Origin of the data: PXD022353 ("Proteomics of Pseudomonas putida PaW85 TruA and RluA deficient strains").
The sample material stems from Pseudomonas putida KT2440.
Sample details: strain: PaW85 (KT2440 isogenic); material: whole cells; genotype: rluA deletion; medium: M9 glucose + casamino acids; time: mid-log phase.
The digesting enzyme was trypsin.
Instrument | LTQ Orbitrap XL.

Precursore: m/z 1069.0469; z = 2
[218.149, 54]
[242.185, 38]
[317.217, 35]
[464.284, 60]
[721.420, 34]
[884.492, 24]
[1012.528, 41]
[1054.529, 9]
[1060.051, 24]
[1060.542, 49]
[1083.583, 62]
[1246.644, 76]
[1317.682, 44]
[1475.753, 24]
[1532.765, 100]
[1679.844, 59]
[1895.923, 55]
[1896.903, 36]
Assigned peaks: 218.149 -> y2, 317.217 -> y3, 464.284 -> y4, 721.420 -> y7, 884.492 -> y8, 1012.528 -> y9, 1083.583 -> y10, 1246.644 -> y11, 1317.682 -> y12, 1475.753 -> y14, 1532.765 -> y15, 1679.844 -> y16, 1895.923 -> y18, 242.185 -> b2, 1054.529 -> b10, 1060.051 -> p-18^2, 1060.542 -> p-17^2
Peptide call: LKSEFGGTAYAQYGSLFVAK, 0.99
PTMs: none
Monoisotopic mass: 2136.0892 Da
Explained intensity: 96%
Cleavages seen: 13 of 19
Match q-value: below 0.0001
Taxon: Pseudomonas putida
Precursor neutral mass: 2136.079 Da
Stretches of unproven order: L1-K2, S3-E4, G7-T8, G14-L16, A19-K20